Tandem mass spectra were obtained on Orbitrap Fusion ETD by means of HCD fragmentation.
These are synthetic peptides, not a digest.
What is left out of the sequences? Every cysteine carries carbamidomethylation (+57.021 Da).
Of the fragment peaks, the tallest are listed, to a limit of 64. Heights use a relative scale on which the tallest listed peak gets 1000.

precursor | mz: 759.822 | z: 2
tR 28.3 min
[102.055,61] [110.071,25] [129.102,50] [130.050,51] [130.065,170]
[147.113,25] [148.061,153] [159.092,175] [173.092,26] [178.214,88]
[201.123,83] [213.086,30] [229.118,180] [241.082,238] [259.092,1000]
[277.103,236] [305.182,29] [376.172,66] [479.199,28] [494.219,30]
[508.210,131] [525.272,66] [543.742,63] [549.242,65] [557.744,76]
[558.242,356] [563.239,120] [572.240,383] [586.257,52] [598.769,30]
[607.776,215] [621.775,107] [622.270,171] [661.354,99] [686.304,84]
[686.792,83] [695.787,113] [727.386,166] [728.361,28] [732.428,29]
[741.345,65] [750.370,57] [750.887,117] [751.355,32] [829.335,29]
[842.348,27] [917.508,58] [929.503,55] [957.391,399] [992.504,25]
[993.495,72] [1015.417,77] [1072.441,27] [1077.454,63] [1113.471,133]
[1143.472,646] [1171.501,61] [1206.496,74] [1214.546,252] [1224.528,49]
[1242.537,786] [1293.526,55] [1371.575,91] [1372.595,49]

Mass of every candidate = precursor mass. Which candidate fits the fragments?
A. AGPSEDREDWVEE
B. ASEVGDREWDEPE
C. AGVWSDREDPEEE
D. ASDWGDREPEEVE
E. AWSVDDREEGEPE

(A)
Matched b and y ions: 15 for A, 3 for B, 8 for C, 6 for D and 3 for E.

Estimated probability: 0.99
Fragment matches: [(148.061, "y1 +E"), (277.103, "y2 +E"), (376.172, "y3 +V"), (1077.454, "y8"), (1206.496, "y9 +E"), (1293.526, "y10 +S"), (695.787, "y11^2 +P"), (957.391, "b9"), (479.199, "b9^2"), (1143.472, "b10 +W"), (572.240, "b10^2"), (1242.537, "b11 +V"), (621.775, "b11^2"), (1371.575, "b12 +E"), (686.304, "b12^2"), (130.050, "y1-H2O"), (259.092, "y2-H2O"), (686.792, "y11-H2O^2"), (563.239, "b10-H2O^2"), (1224.528, "b11-H2O"), (1214.546, "a11"), (201.123, "internal VE-CO"), (229.118, "internal VE"), (102.055, "E immonium"), (159.092, "W immonium"), (1372.595, "b12 M+1")]